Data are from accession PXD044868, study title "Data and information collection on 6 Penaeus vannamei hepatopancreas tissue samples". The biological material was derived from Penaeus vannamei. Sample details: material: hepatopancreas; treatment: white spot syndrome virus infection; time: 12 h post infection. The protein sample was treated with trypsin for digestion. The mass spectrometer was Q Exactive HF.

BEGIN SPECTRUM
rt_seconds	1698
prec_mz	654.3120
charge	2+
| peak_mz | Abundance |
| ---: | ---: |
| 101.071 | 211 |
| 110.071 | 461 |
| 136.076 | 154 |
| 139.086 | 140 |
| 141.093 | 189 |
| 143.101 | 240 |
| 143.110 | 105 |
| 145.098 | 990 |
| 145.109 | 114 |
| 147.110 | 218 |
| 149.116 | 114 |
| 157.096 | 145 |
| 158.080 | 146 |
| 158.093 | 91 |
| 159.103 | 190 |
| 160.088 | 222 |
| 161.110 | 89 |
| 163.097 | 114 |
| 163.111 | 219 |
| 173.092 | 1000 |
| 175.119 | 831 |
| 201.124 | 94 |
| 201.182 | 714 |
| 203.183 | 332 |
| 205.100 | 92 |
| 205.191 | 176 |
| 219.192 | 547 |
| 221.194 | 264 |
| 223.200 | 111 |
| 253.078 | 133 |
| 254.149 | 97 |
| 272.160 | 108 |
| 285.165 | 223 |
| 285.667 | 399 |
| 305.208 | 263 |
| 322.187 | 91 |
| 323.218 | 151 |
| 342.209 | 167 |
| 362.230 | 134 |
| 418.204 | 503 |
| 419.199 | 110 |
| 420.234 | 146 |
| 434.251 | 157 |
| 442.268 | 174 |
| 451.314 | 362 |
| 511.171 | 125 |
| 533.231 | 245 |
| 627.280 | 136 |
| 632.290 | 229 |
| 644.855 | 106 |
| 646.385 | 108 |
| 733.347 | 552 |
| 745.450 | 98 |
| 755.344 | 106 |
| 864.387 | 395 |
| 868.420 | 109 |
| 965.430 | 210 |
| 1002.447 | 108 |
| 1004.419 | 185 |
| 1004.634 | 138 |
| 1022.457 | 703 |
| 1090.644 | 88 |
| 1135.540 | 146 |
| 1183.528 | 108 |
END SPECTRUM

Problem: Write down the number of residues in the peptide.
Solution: Peptide length = 12 residues.

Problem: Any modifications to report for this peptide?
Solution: None.

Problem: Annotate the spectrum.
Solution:
m/z 175.119: y1 +R
m/z 418.204: y3 +NE
m/z 533.231: y4 +D
m/z 733.347: y6 +TV
m/z 864.387: y7 +M
m/z 965.430: y8 +T
m/z 1022.457: y9 +G
m/z 1135.540: y10 +L
m/z 173.092: b2 +TA
m/z 158.093: y1-NH3
m/z 145.098: a2
m/z 254.149: internal LGT-H2O
m/z 272.160: internal LGT

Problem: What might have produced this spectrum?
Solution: {"TALGTMTVDNER": "99%"}

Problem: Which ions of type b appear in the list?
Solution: b2.